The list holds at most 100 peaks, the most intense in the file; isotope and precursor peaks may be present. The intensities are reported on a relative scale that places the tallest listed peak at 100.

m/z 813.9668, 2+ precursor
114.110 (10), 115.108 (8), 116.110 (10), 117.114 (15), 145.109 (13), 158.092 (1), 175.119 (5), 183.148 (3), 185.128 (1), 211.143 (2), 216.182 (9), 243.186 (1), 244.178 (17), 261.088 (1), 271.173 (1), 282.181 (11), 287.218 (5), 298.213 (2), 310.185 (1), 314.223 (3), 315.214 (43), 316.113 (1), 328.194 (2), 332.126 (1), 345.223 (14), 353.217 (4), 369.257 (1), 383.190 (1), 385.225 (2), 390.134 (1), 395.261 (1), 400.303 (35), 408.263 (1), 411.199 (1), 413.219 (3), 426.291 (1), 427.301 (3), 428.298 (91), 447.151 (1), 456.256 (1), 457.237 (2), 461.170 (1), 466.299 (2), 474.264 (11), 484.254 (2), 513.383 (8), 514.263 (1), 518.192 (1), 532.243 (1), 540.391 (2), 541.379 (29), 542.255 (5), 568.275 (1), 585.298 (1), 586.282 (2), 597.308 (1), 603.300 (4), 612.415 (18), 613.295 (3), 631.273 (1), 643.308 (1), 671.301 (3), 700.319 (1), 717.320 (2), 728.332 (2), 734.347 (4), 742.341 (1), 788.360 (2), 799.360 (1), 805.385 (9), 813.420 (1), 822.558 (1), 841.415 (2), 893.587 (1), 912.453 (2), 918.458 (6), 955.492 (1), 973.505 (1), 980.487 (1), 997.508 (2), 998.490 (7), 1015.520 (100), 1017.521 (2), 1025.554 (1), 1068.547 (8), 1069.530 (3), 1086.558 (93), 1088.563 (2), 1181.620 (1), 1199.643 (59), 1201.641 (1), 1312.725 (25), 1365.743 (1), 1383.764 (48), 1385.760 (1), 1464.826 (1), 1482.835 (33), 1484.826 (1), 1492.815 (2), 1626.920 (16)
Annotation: 175.119 is y1; 345.223 is y3; 474.264 is y4; 603.300 is y5; 734.347 is y6; 805.385 is y7; 918.458 is y8; 1015.520 is y9; 1086.558 is y10; 1199.643 is y11; 1312.725 is y12; 1383.764 is y13; 244.178 is b1; 315.214 is b2; 428.298 is b3; 541.379 is b4; 612.415 is b5; 822.558 is b7; 893.587 is b8; 158.092 is y1-NH3; 271.173 is y2-NH3; 328.194 is y3-NH3; 456.256 is y4-H2O; 457.237 is y4-NH3; 585.298 is y5-H2O; 586.282 is y5-NH3; 717.320 is y6-NH3; 788.360 is y7-NH3; 997.508 is y9-H2O; 998.490 is y9-NH3; 1068.547 is y10-H2O; 1069.530 is y10-NH3; 1181.620 is y11-H2O; 1365.743 is y13-H2O; 216.182 is a1; 287.218 is a2; 400.303 is a3; 513.383 is a4; 1626.920 is precursor; 183.148 is int PI-CO; 185.128 is int AL; 211.143 is int PI; 261.088 is int ME; 282.181 is int IAP; 298.213 is int ALI; 316.113 is int EEG; 332.126 is int AME; 353.217 is int APIA; 390.134 is int MEE; 395.261 is int LIAP; 413.219 is int PIAM; 447.151 is int MEEG; 461.170 is int AMEE; 671.301 is int PIAMEE; 145.109 is tag ion; 114.110 is reporter; 115.108 is reporter; 116.110 is reporter; 117.114 is reporter
Sequence: [+144.1021]-VALIAPIAMEEGLR
Certainty: very strong, 99%
Modifications: an iTRAQ 4-plex tag on the N-terminus; Elemental formula: C70[13C]3H127N18[15N]O20S; Calculated monoisotopic mass: 1625.9296 Da; Cleavages seen: 12 of 13; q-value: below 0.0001; Observed mass: 1625.919 Da

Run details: This one is from Acidithiobacillus ferrooxidans ATCC 53993. The sample: strain: ATCC 53993; material: cells; itraq mix: control (114), adapted to 100 mM CdSO4 (115), 60 min shock in 75 mM CdSO4 (116). The protease here was trypsin. Which instrument? TripleTOF 5600.